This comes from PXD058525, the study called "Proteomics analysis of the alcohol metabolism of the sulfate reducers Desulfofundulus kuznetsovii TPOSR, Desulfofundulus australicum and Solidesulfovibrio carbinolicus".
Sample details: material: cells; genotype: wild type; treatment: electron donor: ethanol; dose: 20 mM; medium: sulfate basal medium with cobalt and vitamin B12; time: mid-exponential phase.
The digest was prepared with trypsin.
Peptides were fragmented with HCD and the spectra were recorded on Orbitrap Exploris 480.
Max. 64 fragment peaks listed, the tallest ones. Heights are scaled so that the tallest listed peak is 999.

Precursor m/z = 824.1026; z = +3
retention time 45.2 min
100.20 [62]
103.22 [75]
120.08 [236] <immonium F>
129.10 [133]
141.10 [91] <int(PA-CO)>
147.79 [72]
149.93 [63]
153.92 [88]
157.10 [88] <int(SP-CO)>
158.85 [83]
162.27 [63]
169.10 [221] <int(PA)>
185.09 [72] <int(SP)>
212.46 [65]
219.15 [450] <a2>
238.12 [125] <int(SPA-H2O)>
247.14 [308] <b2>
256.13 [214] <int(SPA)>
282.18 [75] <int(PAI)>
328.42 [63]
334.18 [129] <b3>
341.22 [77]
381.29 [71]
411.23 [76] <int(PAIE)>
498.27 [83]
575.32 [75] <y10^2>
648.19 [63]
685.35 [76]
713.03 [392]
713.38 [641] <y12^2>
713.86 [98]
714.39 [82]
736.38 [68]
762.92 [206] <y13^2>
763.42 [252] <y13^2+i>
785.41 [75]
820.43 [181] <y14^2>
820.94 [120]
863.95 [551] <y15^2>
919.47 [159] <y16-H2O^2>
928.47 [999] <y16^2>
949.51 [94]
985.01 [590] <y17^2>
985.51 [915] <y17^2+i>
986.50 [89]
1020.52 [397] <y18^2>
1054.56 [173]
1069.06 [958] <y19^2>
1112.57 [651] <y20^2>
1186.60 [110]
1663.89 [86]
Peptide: VFSPAIESDVFEALRYETAVAR (confidence 0.90)
Modifications: none | Mass error: +12.9 ppm | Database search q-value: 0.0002 | Observed mass: 2469.286 Da